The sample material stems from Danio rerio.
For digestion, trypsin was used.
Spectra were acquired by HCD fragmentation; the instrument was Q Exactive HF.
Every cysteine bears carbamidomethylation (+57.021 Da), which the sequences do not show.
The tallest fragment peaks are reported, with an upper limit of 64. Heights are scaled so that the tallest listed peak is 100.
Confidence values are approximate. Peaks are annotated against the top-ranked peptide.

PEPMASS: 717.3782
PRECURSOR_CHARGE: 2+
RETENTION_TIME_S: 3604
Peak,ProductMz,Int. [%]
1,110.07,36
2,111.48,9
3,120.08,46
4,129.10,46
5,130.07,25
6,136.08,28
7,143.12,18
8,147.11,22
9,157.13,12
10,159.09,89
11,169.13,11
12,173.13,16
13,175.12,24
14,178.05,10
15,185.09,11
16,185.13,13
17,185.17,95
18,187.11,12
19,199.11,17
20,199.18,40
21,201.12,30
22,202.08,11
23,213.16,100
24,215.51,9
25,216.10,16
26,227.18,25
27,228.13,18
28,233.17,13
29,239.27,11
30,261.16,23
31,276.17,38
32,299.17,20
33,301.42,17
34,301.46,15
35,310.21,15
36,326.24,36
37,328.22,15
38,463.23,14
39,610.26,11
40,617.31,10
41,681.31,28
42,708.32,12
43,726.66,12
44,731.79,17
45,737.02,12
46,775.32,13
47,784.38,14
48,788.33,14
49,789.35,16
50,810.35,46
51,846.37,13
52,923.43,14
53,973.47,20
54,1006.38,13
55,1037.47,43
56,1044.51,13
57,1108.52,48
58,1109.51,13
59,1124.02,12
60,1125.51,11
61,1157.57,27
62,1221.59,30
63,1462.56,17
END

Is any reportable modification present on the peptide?
Yes, as follows: oxidation on M9.

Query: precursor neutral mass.
Neutral mass = 2 × (m/z − 1.00728) = 1432.742 Da.

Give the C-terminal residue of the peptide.
The residue is lysine (K).

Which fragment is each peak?
129.10 -> y1-18 | 147.11 -> y1 | 185.17 -> a2 | 213.16 -> b2 | 261.16 -> y2 | 299.17 -> internal LAN | 326.24 -> b3 | 463.23 -> y4 | 610.26 -> y5 | 617.31 -> y6-64 | 681.31 -> y6 | 810.35 -> y7 | 923.43 -> y8 | 973.47 -> y9-64 | 1037.47 -> y9 | 1044.51 -> y10-64 | 1108.52 -> y10 | 1221.59 -> y11

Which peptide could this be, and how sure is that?
VILANLEAM(+15.99)AMNK (high)

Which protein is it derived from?
Beta-hexosaminidase (hexb, A0A8M2BJ34), residues 200 to 212.

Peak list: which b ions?
b2 and b3.

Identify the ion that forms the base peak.
m/z 213.16, ion b2, the first 2 residues (VI), charge 1+.

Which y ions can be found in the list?
y1, y2, y4, y5, y6, y7, y8, y9, y10 and y11.